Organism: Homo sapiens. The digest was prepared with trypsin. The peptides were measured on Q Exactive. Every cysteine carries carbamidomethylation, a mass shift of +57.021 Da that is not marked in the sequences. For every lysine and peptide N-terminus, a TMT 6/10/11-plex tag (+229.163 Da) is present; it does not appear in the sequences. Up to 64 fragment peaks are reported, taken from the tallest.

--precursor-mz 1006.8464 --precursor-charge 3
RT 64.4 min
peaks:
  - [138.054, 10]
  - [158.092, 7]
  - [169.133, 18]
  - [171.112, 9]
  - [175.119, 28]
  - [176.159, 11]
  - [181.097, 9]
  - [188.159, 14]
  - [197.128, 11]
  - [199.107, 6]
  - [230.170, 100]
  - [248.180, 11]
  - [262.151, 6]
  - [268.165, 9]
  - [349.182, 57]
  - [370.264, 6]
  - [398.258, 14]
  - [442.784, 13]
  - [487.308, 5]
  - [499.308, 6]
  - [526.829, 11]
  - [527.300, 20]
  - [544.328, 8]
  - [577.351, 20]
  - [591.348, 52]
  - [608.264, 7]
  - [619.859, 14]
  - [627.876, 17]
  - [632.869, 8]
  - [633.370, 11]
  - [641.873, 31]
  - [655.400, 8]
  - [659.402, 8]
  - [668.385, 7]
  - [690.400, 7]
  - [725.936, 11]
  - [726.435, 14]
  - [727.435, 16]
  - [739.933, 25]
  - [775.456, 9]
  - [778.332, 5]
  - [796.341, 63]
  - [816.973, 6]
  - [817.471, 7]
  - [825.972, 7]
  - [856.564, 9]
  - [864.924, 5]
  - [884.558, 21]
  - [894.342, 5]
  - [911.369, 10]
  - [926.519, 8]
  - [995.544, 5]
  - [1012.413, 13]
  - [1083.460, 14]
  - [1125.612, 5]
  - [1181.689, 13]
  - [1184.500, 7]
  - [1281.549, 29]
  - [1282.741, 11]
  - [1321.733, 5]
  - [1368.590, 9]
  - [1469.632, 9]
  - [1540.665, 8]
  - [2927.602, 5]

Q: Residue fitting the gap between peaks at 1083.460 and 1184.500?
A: The separation is 101.040, consistent with threonine (T) at residue mass 101.048.

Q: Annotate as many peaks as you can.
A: 175.12 = y1, 262.15 = y2, 349.18 = y3, 608.26 = y6, 796.34 = y8, 911.37 = y9, 1012.41 = y10, 1083.46 = y11, 1184.50 = y12, 1281.55 = y13, 1368.59 = y14, 1469.63 = y15, 1540.67 = y16, 398.26 = b2, 527.30 = b3, 884.56 = b4, 442.78 = b4++, 526.83 = b6++, 1181.69 = b7, 591.35 = b7++, 1282.74 = b8, 641.87 = b8++, 690.40 = b9++, 739.93 = b10++, 775.46 = b11++, 825.97 = b12++, 158.09 = y1-NH3, 778.33 = y8-H2O, 894.34 = y9-NH3, 632.87 = b8-H2O++, 816.97 = b12-H2O++, 817.47 = b12-NH3++, 995.54 = b16-NH3++, 370.26 = a2, 499.31 = a3, 856.56 = a4, 169.13 = internal PV-CO, 171.11 = internal VA, 181.10 = internal TP-H2O, 197.13 = internal PV, 199.11 = internal TP, 268.17 = internal PVA, 487.31 = internal EK, 655.40 = internal AEKP, 230.17 = cleaved tag, 633.37 = b8-H2O++ 13C

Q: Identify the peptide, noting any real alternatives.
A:
1) PAEKPAETPVATSPTATDSTSGDSSR: near certain

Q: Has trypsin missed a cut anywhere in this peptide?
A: No missed sites.

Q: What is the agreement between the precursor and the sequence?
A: Against the calculated m/z of 1006.8471, the error is -0.7 ppm.

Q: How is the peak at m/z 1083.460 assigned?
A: The ion y11 accounts for m/z 1083.460: the last 11 residues (ATDSTSGDSSR), charge 1+.

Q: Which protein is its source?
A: UV excision repair protein RAD23 homolog B (RAD23B, P54727), residues 148 to 173.